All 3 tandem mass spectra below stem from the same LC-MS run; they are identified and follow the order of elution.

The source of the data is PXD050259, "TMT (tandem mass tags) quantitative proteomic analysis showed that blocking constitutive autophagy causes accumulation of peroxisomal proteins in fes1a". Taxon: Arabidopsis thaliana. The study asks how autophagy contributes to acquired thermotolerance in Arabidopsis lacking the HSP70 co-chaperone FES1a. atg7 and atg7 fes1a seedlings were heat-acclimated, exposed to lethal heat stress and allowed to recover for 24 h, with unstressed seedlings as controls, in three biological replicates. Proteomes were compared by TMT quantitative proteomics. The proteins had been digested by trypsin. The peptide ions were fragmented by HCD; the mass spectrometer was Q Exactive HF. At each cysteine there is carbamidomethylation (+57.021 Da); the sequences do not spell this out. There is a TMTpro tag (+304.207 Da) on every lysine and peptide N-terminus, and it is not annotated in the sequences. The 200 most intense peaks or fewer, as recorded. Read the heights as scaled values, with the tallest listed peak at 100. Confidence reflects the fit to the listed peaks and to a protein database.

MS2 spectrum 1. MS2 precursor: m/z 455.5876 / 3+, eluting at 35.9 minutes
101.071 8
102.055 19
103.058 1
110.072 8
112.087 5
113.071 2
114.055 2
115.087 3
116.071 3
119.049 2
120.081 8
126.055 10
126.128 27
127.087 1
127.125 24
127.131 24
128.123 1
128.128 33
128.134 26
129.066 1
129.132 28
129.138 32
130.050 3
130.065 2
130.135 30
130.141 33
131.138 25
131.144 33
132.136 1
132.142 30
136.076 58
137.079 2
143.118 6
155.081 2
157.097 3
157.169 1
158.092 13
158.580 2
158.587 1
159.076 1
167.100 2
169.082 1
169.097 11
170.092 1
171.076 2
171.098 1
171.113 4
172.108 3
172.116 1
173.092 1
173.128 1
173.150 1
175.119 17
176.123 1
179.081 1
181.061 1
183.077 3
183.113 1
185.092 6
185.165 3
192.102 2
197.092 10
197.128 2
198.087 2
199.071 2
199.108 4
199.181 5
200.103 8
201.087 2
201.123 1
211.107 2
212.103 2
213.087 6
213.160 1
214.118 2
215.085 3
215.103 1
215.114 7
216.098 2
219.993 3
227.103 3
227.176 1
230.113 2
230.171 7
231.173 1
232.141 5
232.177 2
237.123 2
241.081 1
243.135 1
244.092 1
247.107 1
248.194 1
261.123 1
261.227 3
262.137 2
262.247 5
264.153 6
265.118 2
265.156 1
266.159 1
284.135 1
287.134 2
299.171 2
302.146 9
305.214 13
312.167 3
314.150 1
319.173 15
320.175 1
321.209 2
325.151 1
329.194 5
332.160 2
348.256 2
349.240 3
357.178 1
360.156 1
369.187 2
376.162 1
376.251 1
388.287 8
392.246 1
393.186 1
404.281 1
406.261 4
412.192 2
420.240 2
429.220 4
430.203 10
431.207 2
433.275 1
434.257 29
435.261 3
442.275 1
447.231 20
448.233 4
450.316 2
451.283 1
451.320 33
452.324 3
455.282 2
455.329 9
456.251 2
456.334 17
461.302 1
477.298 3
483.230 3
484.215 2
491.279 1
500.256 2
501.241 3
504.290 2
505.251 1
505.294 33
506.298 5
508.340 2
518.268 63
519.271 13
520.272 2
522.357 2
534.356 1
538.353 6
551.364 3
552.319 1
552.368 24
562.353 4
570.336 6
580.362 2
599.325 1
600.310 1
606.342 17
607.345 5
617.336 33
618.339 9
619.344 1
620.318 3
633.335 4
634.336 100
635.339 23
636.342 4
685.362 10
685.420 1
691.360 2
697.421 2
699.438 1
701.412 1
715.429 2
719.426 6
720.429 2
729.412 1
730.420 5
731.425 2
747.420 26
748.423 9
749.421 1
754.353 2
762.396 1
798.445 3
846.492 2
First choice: EAEIVAQSGR at M+1, 0.99
Theoretical neutral mass: 1362.7428 Da
Bonds covered: 9 of 9
Residues whose order the peaks leave open: none
Peak assignments:
m/z 175.12: y1
m/z 232.14: y2
m/z 319.17: y3
m/z 447.23: y4
m/z 518.27: y5
m/z 617.34: y6
m/z 730.42: y7
m/z 434.26: b1
m/z 505.29: b2
m/z 634.34: b3
m/z 747.42: b4
m/z 846.49: b5
m/z 158.09: y1-NH3
m/z 215.11: y2-NH3
m/z 302.15: y3-NH3
m/z 429.22: y4-H2O
m/z 430.20: y4-NH3
m/z 500.26: y5-H2O
m/z 501.24: y5-NH3
m/z 599.33: y6-H2O
m/z 600.31: y6-NH3
m/z 729.41: b4-H2O
m/z 406.26: a1
m/z 477.30: a2
m/z 606.34: a3
m/z 719.43: a4
m/z 143.12: int. VA-CO
m/z 171.11: int. VA
m/z 172.11: int. AQ-CO
m/z 173.09: int. AE-CO
m/z 183.08: int. AE-H2O
m/z 185.17: int. IV-CO
m/z 198.09: int. QS-H2O
m/z 200.10: int. AQ
m/z 201.09: int. AE
m/z 213.16: int. IV
m/z 216.10: int. QS
m/z 243.14: int. EI
m/z 287.13: int. AQS
m/z 299.17: int. VAQ
m/z 101.07: Q immonium
m/z 102.06: E immonium
m/z 112.09: R-NH3 immonium
m/z 305.21: whole tag
m/z 126.13: tag reporter
m/z 127.13: tag reporter
m/z 127.13: tag reporter
m/z 128.12: tag reporter
m/z 128.13: tag reporter
m/z 128.13: tag reporter
m/z 129.13: tag reporter
m/z 129.14: tag reporter
m/z 130.14: tag reporter
m/z 130.14: tag reporter
m/z 131.14: tag reporter
m/z 131.14: tag reporter
m/z 132.14: tag reporter
m/z 132.14: tag reporter
m/z 103.06: E immonium isotope
m/z 172.12: int. VA isotope
m/z 176.12: y1 isotope
m/z 320.18: y3 isotope
m/z 431.21: y4-NH3 isotope
m/z 435.26: b1 isotope
m/z 448.23: y4 isotope
m/z 506.30: b2 isotope
m/z 519.27: y5 isotope
m/z 520.27: y5 2nd isotope
m/z 607.35: a3 isotope
m/z 618.34: y6 isotope
m/z 619.34: y6 2nd isotope
m/z 635.34: b3 isotope
m/z 636.34: b3 2nd isotope
m/z 720.43: a4 isotope
m/z 731.43: y7 isotope
m/z 748.42: b4 isotope
m/z 749.42: b4 2nd isotope

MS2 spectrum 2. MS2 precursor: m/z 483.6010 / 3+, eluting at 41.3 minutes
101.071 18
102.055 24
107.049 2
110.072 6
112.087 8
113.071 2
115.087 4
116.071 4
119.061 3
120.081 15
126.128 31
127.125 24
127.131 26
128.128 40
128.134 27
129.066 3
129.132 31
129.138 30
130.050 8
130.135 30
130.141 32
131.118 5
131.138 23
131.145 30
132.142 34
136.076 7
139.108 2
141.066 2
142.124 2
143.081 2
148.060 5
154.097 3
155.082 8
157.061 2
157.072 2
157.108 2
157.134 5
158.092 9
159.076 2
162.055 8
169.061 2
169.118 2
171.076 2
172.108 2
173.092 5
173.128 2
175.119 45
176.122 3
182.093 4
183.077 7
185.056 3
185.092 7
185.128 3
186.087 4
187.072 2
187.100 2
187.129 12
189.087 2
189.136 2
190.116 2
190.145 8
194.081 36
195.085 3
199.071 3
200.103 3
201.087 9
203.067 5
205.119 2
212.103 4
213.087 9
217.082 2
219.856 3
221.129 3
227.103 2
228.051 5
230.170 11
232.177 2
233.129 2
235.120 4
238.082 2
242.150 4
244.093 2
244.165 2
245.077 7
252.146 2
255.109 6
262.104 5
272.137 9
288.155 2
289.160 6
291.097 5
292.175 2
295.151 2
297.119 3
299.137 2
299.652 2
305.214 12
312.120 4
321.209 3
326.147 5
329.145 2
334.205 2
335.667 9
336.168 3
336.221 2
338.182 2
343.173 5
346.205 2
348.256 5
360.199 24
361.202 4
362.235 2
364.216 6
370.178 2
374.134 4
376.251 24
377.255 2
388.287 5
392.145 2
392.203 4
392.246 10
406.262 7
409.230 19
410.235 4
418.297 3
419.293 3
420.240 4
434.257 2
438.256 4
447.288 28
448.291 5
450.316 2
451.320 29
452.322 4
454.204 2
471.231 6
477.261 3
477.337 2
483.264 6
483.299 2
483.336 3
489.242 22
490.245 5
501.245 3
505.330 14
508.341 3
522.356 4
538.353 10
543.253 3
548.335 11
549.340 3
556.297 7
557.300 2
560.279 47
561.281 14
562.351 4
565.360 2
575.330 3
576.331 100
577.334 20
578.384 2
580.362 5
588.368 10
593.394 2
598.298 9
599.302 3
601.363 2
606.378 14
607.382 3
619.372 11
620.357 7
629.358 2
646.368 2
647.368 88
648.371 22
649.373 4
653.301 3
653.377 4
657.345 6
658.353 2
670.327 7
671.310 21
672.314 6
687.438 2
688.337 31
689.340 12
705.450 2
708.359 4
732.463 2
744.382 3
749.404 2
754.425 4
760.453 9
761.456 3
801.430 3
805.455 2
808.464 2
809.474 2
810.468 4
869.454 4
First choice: AAEALQAEANR at M+1, 0.99
Theoretical neutral mass: 1446.7751 Da
Bonds covered: 10 of 10
Residues whose order the peaks leave open: none
Peak assignments:
m/z 175.12: y1
m/z 289.16: y2
m/z 360.20: y3
m/z 489.24: y4
m/z 560.28: y5
m/z 688.34: y6
m/z 376.25: b1
m/z 447.29: b2
m/z 576.33: b3
m/z 647.37: b4
m/z 760.45: b5
m/z 157.11: y1-H2O
m/z 158.09: y1-NH3
m/z 272.14: y2-NH3
m/z 343.17: y3-NH3
m/z 471.23: y4-H2O
m/z 543.25: y5-NH3
m/z 670.33: y6-H2O
m/z 671.31: y6-NH3
m/z 335.67: y6-H2O++
m/z 629.36: b4-H2O
m/z 348.26: a1
m/z 419.29: a2
m/z 548.34: a3
m/z 619.37: a4
m/z 477.26: precursor-H2O+++
m/z 483.26: precursor+++
m/z 157.13: int. AL-CO
m/z 172.11: int. QA-CO
m/z 173.09: int. AE-CO
m/z 183.08: int. AE-H2O
m/z 185.13: int. AL
m/z 186.09: int. AN
m/z 200.10: int. QA
m/z 201.09: int. AE
m/z 242.15: int. LQ
m/z 329.15: int. QAE
m/z 101.07: Q immonium
m/z 102.06: E immonium
m/z 112.09: R-NH3 immonium
m/z 305.21: whole tag
m/z 126.13: tag reporter
m/z 127.13: tag reporter
m/z 127.13: tag reporter
m/z 128.13: tag reporter
m/z 128.13: tag reporter
m/z 129.13: tag reporter
m/z 129.14: tag reporter
m/z 130.14: tag reporter
m/z 130.14: tag reporter
m/z 131.14: tag reporter
m/z 131.15: tag reporter
m/z 132.14: tag reporter
m/z 176.12: y1 isotope
m/z 336.17: y6-H2O++ isotope
m/z 361.20: y3 isotope
m/z 377.26: b1 isotope
m/z 448.29: b2 isotope
m/z 490.25: y4 isotope
m/z 549.34: a3 isotope
m/z 561.28: y5 isotope
m/z 577.33: b3 isotope
m/z 648.37: b4 isotope
m/z 649.37: b4 2nd isotope
m/z 672.31: y6-NH3 isotope
m/z 689.34: y6 isotope
m/z 761.46: b5 isotope

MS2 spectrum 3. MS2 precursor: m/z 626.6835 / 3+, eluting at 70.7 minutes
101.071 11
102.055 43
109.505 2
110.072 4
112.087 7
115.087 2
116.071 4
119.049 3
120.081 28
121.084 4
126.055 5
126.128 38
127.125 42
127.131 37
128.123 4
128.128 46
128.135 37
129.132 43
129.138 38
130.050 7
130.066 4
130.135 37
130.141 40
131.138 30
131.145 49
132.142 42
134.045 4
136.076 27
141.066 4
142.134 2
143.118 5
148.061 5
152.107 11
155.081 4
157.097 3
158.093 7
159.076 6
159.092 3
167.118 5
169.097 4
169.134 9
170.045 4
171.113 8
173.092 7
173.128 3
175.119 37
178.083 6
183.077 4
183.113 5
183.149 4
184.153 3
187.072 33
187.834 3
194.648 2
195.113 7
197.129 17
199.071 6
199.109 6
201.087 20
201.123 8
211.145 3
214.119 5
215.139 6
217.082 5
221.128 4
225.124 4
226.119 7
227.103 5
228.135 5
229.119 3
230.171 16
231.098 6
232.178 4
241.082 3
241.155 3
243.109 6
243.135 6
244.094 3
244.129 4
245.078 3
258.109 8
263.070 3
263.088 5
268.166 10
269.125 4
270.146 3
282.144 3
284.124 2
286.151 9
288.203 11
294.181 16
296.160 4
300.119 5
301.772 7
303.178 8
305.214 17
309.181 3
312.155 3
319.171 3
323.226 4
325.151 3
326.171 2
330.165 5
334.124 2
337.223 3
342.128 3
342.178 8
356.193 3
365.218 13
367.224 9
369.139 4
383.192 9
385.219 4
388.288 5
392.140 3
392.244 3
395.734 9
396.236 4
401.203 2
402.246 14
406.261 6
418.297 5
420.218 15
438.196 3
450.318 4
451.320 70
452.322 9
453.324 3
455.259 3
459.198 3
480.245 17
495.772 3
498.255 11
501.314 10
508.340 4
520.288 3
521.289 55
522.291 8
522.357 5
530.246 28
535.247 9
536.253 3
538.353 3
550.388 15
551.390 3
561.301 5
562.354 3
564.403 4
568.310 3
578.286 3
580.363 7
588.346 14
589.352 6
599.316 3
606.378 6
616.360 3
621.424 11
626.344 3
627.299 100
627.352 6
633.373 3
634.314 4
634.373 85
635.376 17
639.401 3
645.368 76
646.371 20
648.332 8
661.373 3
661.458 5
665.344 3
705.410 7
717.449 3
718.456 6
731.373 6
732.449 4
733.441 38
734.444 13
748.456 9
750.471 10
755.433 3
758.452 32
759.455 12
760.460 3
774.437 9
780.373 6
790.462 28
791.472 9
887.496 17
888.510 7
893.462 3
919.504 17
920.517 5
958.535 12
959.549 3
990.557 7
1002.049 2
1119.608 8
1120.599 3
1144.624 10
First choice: TDLVGEAELGSVVQR at M+1, 0.99
Theoretical neutral mass: 1876.0226 Da
Bonds covered: 14 of 14
Residues whose order the peaks leave open: none
Peak assignments:
m/z 175.12: y1
m/z 303.18: y2
m/z 402.25: y3
m/z 501.31: y4
m/z 588.35: y5
m/z 645.37: y6
m/z 758.45: y7
m/z 887.50: y8
m/z 958.54: y9
m/z 406.26: b1
m/z 521.29: b2
m/z 634.37: b3
m/z 733.44: b4
m/z 790.46: b5
m/z 919.50: b6
m/z 158.09: y1-NH3
m/z 286.15: y2-NH3
m/z 385.22: y3-NH3
m/z 616.36: b3-H2O
m/z 606.38: a3
m/z 626.34: precursor+++
m/z 226.12: int. GSV-H2O
m/z 244.13: int. GSV
m/z 258.11: int. GEA
m/z 101.07: Q immonium
m/z 102.06: E immonium
m/z 112.09: R-NH3 immonium
m/z 305.21: whole tag
m/z 126.13: tag reporter
m/z 127.13: tag reporter
m/z 127.13: tag reporter
m/z 128.12: tag reporter
m/z 128.13: tag reporter
m/z 128.14: tag reporter
m/z 129.13: tag reporter
m/z 129.14: tag reporter
m/z 130.14: tag reporter
m/z 130.14: tag reporter
m/z 131.14: tag reporter
m/z 131.15: tag reporter
m/z 132.14: tag reporter
m/z 522.29: b2 isotope
m/z 589.35: y5 isotope
m/z 635.38: b3 isotope
m/z 646.37: y6 isotope
m/z 734.44: b4 isotope
m/z 759.46: y7 isotope
m/z 760.46: y7 2nd isotope
m/z 791.47: b5 isotope